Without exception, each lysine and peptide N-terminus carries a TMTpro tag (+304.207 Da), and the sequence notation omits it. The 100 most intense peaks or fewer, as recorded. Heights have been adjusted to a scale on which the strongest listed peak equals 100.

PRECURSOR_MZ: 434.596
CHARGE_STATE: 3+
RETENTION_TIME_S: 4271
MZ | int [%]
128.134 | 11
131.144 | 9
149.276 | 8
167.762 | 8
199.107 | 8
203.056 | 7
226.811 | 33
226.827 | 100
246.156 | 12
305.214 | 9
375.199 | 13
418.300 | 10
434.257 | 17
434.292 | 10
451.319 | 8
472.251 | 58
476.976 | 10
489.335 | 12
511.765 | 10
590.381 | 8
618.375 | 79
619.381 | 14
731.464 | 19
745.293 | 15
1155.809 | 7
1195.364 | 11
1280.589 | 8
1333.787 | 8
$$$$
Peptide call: LAELVPEAR (confident, 99%)
Formula: C52[13C]7H101N13[15N]2O17
Monoisotopic mass: 1300.7675 Da
Matched intensity: 48%
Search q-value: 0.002
Observed mass: 1300.766 Da
Order taken from the database: A8-R9
Explained peaks: 246.16 -> y2, 375.20 -> y3, 472.25 -> y4, 418.30 -> b1, 489.34 -> b2, 618.38 -> b3, 731.46 -> b4, 590.38 -> a3, 305.21 -> tag ion, 128.13 -> reporter, 131.14 -> reporter, 619.38 -> b3+i

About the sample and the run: Protein digestion was performed with trypsin. The peptides were measured on Orbitrap Fusion Lumos.